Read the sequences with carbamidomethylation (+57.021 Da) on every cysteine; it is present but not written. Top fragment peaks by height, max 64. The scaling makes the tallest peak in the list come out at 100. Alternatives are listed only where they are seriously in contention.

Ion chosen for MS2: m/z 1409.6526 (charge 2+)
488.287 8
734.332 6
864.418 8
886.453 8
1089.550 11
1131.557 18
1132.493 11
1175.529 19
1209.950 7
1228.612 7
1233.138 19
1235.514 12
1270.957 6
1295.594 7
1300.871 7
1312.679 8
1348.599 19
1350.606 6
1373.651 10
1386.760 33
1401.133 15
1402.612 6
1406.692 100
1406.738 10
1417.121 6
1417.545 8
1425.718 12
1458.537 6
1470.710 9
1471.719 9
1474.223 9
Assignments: {"488.287": "y4", "1131.557": "y10", "1373.651": "y12", "1470.710": "y13", "734.332": "b6", "1235.514": "b11", "1348.599": "b12", "1401.133": "precursor-NH3++", "1471.719": "y13 13C"}
Possible identities:
- ALEEQYGGEEELPQNNPGFNNPPFK: 90%
Elemental formula: C125H180N32O43 | Theoretical neutral mass: 2817.2882 Da | Mass error: +0.9 ppm | Matched intensity: 25% | Bond coverage: 6 of 24 | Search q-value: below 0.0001 | Precursor neutral mass: 2817.291 Da | Stretches of unproven order: A1-Y6, G7-E11, Q14-N15, N16-N21, P22-K25

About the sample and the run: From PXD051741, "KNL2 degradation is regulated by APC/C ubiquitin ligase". In terms of species, the sample is from Arabidopsis thaliana. Conditions of this sample: extract: IgG bead affinity purification, in-gel tryptic digest. Proteolytic enzyme: trypsin. MS used: maXis.